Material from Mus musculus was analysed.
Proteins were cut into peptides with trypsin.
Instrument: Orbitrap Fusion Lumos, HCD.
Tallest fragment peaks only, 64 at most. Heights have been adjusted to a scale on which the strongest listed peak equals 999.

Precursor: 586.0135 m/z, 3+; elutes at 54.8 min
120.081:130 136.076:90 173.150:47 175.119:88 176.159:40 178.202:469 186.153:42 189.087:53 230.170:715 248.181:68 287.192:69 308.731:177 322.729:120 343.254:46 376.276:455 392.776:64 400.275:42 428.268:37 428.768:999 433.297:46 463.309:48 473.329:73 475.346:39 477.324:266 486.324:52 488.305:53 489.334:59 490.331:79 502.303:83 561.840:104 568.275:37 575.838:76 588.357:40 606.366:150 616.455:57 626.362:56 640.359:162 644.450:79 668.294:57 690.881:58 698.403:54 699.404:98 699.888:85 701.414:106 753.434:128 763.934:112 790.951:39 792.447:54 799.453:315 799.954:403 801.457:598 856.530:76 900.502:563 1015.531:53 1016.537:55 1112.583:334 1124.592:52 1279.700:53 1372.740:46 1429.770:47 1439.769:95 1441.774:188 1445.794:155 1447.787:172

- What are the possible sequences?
  [+229.1629]-GK[+229.1629]PDFFETK[+229.1629] [99%]

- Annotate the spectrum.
  120.081	F immonium
230.170	intact tag
287.192	b(1)
322.729	b(2)(2+)
376.276	y(1)
428.768	b(4)(2+)
477.324	y(2)
502.303	b(5)(2+)
575.838	b(6)(2+)
588.357	y(3)-18
606.366	y(3)
616.455	a(2)
640.359	b(7)(2+)
644.450	b(2)
690.881	b(8)(2+)
753.434	y(4)
856.530	b(4)
900.502	y(5)
1015.531	y(6)
1016.537	y(6) 13C
1112.583	y(7)
1279.700	b(7)

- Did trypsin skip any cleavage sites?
  None were missed.

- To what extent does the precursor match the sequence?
  The m/z calculates to 586.0131, so the error is +0.6 ppm.